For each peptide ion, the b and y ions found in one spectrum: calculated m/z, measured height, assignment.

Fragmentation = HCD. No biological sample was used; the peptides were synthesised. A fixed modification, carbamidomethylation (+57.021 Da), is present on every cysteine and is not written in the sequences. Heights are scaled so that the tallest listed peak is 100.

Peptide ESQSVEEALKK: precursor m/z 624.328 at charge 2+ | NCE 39
147.113	51	y1
217.082	8	b2
275.208	100	y2
345.140	5	b3
388.292	53	y3
408.745	5	y7²⁺
459.329	55	y4
588.372	46	y5
717.414	96	y6
816.483	50	y7
903.515	93	y8
1031.573	12	y9

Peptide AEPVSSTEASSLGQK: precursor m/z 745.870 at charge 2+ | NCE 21
201.087	3	b2
298.140	2	b3
332.193	2	y3
397.208	3	b4
484.240	2	b5
532.309	1	y5
619.341	2	y6
645.830	100	y13²⁺
690.378	2	y7
819.421	2	y8
920.468	2	y9
1007.500	3	y10
1094.532	7	y11
1290.654	3	y13

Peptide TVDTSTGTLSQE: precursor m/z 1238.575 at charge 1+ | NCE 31
201.123	53	b2
276.119	64	y2
316.150	84	b3
363.151	100	y3
417.198	93	b4
504.230	33	b5
577.283	33	y5
605.278	33	b6
634.304	29	y6
735.352	40	y7
763.347	89	b8
822.384	67	y8

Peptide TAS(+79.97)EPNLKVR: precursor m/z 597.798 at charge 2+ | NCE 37
173.092	11	b2
175.119	14	y1
274.187	7	y2
363.735	28	y6²⁺
402.282	10	y3
515.366	7	y4
629.409	15	y5
726.462	100	y6
855.505	14	y7

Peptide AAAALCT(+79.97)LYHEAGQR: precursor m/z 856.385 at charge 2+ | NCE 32
143.081	25	b2
175.119	20	y1
214.119	86	b3
285.156	95	b4
303.178	9	y2
360.199	27	y3
398.240	49	b5
431.236	44	y4
560.279	43	y5
697.338	99	y6
714.310	8	y11²⁺
749.829	20	y12²⁺
785.348	16	y13²⁺
860.401	100	y7
973.485	53	y8
1314.530	12	y10

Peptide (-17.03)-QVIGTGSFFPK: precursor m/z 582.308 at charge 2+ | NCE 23
147.113	9	y1
211.108	5	b2
244.166	67	y2
324.192	29	b3
381.213	19	b4
391.234	13	y3
392.205	4	y7²⁺
477.258	50	y9²⁺
482.261	30	b5
538.302	9	y4
539.282	7	b6
625.334	11	y5
626.314	7	b7
682.356	100	y6
783.404	25	y7
840.425	95	y8
920.451	4	b9
953.509	4	y9

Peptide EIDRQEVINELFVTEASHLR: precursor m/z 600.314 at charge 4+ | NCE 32
175.119	11	y1
243.134	9	b2
288.203	8	y2
292.169	2	y5²⁺
356.690	4	y6²⁺
386.185	4	b6²⁺
407.214	22	y7²⁺
435.719	5	b7²⁺
456.749	18	y8²⁺
492.261	2	b8²⁺
512.294	21	y4
530.283	34	y9²⁺
549.283	5	b9²⁺
583.331	37	y5
586.825	18	y10²⁺
613.804	7	b10²⁺
642.321	6	b5
651.346	10	y11²⁺
670.346	2	b11²⁺
708.367	17	y12²⁺
712.374	33	y6
719.375	3	y18³⁺
764.910	7	y13²⁺
771.363	43	b6
793.415	1	b13²⁺
813.421	100	y7
870.432	42	b7
912.490	51	y8
983.516	12	b8
1059.558	41	y9
1097.559	5	b9
1172.642	9	y10
1226.601	4	b10
1301.685	3	y11

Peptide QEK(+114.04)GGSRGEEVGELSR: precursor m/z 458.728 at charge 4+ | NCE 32
175.119	16	y1
188.121	4	y3²⁺
258.108	4	b2
262.151	40	y2
281.153	3	y5²⁺
375.235	71	y3
500.246	5	b3
504.278	29	y4
522.247	4	b9²⁺
525.601	1	y14³⁺
561.299	100	y5
586.768	17	b10²⁺
614.289	4	b5
638.318	2	y12²⁺
660.367	5	y6
666.829	8	y13²⁺
829.392	3	b15²⁺
1172.529	2	b10

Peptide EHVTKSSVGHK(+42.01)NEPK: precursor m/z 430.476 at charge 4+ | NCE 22
244.166	8	y2
267.109	2	b2
366.177	1	b3
375.528	2	y10³⁺
426.222	100	y7²⁺
451.909	2	y12³⁺
475.756	1	y8²⁺
484.932	6	y13³⁺
487.251	3	y4
492.579	6	b13³⁺
519.272	3	y9²⁺
524.930	1	b14³⁺
530.618	2	y14³⁺
562.788	3	y10²⁺
657.357	1	y5

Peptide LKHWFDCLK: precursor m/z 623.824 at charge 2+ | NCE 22
147.113	5	y1
242.186	34	b2
260.197	1	y2
379.245	12	b3
420.228	12	y3
494.229	1	b7²⁺
503.234	100	y7²⁺
535.254	4	y4
550.771	4	b8²⁺
565.325	6	b4
567.282	12	y8²⁺
682.323	11	y5
712.393	2	b5
827.420	8	b6
868.402	25	y6
987.451	2	b7
1005.461	42	y7
1100.535	4	b8

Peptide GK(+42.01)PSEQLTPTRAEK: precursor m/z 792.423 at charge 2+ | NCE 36
147.113	4	y1
228.134	42	b2
325.187	3	b3
347.193	4	y3
503.294	3	y4
630.333	4	y11²⁺
678.859	46	y12²⁺
701.394	79	y6
802.442	52	y7
915.526	39	y8
1043.584	33	y9
1172.627	17	y10
1259.659	25	y11
1356.712	100	y12

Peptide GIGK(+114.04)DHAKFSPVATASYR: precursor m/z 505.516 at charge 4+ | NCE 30
171.113	38	b2
175.119	17	y1
228.134	7	b3
248.629	3	y4²⁺
299.153	12	y5²⁺
338.182	10	y2
418.219	21	b11³⁺
425.214	83	y3
432.732	5	y8²⁺
496.251	96	y4
534.783	5	b9²⁺
578.299	25	b10²⁺
597.299	98	y5
613.830	10	y11²⁺
616.983	10	y16³⁺
626.825	22	b11²⁺
668.336	100	y6
676.359	32	b12²⁺
711.878	26	b13²⁺
767.405	9	y7
793.395	4	b7
864.457	8	y8

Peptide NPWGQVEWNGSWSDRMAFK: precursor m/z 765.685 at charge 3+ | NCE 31
147.113	31	y1
212.103	16	b2
294.181	23	y2
326.684	8	y5²⁺
365.218	8	y3
398.182	31	b3
496.259	2	y4
520.753	4	y8²⁺
564.269	2	y9²⁺
583.262	2	b5
592.779	11	y10²⁺
649.801	13	y11²⁺
652.360	13	y5
742.841	39	y12²⁺
767.387	4	y6
807.362	40	y13²⁺
811.373	12	b7
854.419	20	y7
856.896	25	y14²⁺
920.925	11	y15²⁺
949.436	100	y16²⁺
1040.498	13	y8
1042.476	29	y17²⁺
1127.530	11	y9
1184.552	18	y10
1298.595	12	y11
1484.674	4	y12

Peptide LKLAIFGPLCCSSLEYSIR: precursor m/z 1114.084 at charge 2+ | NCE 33
175.119	18	y1
242.186	29	b2
355.270	22	b3
426.307	59	b4
538.298	20	y4
539.392	36	b5
667.341	12	y5
686.460	22	b6
742.847	15	y12²⁺
743.481	16	b7
771.358	17	y13²⁺
780.425	8	y6
844.892	17	y14²⁺
867.457	4	y7
953.618	5	b9
954.489	6	y8
1273.680	4	b11
1274.550	24	y10
1484.687	59	y12
1541.709	100	y13
1688.777	68	y14
1801.861	6	y15